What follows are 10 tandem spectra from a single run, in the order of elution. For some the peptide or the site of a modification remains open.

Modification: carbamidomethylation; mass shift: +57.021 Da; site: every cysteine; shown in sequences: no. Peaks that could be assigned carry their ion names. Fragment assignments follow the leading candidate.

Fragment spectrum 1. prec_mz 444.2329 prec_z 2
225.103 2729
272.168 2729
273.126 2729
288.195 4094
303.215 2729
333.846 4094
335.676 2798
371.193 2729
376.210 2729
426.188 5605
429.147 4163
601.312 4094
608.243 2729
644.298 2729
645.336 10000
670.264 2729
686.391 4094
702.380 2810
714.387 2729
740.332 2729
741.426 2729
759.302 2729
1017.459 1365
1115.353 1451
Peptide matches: unknown

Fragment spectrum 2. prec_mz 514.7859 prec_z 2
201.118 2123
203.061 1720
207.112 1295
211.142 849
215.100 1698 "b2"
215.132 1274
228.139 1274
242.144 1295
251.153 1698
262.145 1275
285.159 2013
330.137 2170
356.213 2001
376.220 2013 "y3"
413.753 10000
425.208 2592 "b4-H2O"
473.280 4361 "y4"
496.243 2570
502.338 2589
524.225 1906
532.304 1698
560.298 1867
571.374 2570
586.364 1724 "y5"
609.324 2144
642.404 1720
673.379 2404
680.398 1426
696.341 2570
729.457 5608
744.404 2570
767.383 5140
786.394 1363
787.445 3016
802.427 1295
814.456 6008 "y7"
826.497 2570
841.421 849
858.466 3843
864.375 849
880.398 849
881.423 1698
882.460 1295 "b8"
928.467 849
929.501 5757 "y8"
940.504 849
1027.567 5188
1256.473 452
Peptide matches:
  VDDLLPTQK, 90%
Calculated mass: 1027.5550 Da

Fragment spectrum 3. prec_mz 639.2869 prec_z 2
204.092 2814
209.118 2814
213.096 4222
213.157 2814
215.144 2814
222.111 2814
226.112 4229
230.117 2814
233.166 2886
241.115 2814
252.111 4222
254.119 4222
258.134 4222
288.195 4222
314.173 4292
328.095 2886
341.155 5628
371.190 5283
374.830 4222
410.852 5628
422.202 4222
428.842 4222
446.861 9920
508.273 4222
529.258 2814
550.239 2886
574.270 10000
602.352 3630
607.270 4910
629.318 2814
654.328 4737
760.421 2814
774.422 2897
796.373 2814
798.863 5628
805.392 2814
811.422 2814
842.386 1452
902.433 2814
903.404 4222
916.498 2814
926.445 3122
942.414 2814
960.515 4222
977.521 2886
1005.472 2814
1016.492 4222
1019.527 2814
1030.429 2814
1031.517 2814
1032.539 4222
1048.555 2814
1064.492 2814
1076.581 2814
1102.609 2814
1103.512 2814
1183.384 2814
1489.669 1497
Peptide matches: unknown

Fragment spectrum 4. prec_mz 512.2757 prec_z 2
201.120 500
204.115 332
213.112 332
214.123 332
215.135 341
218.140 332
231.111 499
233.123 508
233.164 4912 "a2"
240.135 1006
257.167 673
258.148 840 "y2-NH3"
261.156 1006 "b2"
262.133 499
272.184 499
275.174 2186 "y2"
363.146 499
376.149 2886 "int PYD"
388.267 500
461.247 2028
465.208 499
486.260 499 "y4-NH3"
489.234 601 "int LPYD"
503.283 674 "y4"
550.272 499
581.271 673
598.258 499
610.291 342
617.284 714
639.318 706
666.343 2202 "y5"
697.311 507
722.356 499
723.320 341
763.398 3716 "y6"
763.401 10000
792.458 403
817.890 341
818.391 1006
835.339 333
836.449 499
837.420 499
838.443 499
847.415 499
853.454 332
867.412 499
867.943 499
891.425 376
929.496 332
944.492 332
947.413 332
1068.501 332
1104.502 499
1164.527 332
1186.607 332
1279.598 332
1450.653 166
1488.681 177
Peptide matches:
  FLPYDIQK, 65%

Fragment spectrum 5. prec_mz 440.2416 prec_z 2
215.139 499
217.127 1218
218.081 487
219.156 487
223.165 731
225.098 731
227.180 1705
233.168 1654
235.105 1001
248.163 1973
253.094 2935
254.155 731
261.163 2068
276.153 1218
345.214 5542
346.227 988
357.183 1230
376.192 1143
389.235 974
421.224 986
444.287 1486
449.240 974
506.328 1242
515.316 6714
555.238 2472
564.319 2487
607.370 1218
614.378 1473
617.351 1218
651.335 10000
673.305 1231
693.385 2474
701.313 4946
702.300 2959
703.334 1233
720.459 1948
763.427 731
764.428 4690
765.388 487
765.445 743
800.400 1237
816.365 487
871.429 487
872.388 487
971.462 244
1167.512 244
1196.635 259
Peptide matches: not identified

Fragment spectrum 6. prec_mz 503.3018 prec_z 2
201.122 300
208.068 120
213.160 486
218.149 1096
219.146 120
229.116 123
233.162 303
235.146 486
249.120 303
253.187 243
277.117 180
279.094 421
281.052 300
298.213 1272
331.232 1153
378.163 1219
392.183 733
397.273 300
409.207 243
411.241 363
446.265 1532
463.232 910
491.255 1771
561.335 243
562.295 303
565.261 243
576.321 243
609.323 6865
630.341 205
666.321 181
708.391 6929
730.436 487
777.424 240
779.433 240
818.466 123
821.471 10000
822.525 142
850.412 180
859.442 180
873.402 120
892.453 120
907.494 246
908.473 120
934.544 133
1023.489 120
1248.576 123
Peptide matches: no confident match

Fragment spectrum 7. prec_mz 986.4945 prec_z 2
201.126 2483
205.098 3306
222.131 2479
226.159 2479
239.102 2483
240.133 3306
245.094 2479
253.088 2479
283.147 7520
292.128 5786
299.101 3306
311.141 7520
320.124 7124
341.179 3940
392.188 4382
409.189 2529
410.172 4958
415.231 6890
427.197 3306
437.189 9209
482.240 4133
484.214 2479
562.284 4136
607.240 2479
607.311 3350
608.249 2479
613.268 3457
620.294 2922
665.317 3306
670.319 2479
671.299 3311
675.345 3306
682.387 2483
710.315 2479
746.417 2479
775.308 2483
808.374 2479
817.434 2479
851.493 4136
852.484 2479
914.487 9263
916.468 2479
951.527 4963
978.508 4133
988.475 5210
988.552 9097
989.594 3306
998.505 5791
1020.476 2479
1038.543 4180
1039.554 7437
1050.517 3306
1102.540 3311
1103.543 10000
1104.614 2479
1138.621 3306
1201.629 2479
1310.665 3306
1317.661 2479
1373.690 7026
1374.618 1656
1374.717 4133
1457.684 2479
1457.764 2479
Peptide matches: none found

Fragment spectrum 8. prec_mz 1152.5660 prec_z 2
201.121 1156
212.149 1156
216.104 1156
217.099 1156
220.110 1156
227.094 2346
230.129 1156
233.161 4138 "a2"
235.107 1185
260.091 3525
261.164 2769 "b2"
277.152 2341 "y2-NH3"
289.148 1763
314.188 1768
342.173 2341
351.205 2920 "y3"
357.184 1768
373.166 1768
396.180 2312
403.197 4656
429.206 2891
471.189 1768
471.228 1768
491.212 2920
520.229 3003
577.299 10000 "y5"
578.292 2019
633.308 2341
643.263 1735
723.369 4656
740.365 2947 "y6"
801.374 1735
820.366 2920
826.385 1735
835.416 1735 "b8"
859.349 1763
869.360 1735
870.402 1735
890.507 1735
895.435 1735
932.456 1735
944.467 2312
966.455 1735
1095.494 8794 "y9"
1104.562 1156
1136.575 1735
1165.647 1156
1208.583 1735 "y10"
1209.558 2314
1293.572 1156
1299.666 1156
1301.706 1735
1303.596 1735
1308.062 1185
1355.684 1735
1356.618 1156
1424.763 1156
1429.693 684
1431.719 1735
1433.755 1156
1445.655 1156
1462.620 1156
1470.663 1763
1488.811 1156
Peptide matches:
  FISGDITTNFLPEEYPEGFK, 75%

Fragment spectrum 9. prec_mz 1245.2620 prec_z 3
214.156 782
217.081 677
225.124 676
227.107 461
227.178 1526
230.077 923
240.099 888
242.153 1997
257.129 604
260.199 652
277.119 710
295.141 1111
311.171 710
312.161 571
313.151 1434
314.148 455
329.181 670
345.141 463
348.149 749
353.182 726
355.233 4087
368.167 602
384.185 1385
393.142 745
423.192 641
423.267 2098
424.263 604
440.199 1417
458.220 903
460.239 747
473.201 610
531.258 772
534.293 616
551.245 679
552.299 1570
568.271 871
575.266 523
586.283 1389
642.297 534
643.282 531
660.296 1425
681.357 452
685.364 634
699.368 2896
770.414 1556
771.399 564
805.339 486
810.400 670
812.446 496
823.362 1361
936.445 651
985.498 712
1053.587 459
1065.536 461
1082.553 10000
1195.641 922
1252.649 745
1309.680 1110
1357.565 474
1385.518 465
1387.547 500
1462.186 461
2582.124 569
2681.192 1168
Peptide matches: no reliable match

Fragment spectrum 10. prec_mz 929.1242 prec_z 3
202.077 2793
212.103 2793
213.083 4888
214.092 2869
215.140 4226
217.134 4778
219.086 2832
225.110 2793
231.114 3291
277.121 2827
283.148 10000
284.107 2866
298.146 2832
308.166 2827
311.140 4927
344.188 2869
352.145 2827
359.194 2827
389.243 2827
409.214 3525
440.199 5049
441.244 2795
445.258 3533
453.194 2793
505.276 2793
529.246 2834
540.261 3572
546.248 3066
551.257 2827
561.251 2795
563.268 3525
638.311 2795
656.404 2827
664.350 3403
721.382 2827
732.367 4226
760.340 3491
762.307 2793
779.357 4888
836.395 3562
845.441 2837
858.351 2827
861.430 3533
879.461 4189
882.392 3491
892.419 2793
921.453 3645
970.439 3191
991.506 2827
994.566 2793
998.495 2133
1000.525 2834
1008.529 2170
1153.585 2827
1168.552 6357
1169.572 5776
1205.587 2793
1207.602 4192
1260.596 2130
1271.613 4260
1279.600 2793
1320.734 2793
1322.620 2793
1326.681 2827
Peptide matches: not identified

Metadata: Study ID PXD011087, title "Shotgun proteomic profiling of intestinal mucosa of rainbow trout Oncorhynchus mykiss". The sample derives from Oncorhynchus mykiss. Posterior intestinal mucosa scraped, pooled from 3 fish, lysed in urea/thiourea/CHAPS buffer, FASP digestion with trypsin/Lys-C, iRT peptides spiked; microflow C18 LC on TripleTOF 5600+, information-dependent acquisition (Top-40) for library, SWATH for quantification. Experimental condition: material: posterior intestinal mucosa; treatment: Yersinia ruckeri biotype 2 (A7959-11) bath exposure; time: 3 days post exposure; extract: FASP tryptic digest. The sample was digested using trypsin. Run on TripleTOF 5600.